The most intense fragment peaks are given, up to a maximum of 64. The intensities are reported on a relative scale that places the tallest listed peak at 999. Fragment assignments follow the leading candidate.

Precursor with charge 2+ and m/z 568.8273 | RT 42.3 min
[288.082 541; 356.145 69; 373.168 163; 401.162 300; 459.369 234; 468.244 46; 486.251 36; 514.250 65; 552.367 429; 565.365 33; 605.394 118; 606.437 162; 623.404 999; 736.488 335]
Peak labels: 623.404 [y3+]; 288.082 [b3+]; 552.367 [y2+]; 736.488 [y4+]; 401.162 [b4+]; 373.168 [a4+]; 605.394 [y3-H2O+]; 514.250 [b5+]
Assignment: DGDLIATK(tmtpro) (0.99)
Molecular formula: C43[13C]7H86N10[15N]2O17
Calculated monoisotopic mass: 1135.6409 Da
Precursor error: -0.8 ppm
Explained intensity: 84%
Protein: Calumenin (CALU, O43852)
Taxon: Homo sapiens
Neutral mass: 1135.640 Da

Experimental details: The biological source of the sample is Homo sapiens. Sample conditions: run type: fraction series; extract: whole proteome (no phospho-enrichment); tmt channels: vehicle (DMSO) or ALK inhibitor (AL1), monoculture or coculture with fibroblasts, 4 replicates each; fraction: 04. Protease: trypsin. Instrument | Q Exactive.